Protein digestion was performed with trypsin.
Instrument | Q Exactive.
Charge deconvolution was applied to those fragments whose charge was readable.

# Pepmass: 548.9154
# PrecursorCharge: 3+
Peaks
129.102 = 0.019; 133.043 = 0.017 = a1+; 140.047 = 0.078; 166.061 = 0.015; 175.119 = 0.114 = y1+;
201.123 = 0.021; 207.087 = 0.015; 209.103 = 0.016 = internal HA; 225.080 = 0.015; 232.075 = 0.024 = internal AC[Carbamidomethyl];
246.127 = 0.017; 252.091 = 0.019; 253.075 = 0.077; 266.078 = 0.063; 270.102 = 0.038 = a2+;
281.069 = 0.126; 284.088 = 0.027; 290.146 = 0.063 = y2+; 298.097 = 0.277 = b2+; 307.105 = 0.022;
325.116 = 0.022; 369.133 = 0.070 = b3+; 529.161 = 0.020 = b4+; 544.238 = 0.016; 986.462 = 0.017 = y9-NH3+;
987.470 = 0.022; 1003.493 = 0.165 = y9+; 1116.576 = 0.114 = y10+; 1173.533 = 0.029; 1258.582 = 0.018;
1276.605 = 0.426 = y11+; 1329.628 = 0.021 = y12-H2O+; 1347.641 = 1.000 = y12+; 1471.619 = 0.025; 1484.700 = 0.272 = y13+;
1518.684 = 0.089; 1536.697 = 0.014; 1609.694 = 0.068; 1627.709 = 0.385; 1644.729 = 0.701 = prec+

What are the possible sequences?
C[Carbamidomethyl]HAC[Carbamidomethyl]IGGTNVREDR (confident, 99%)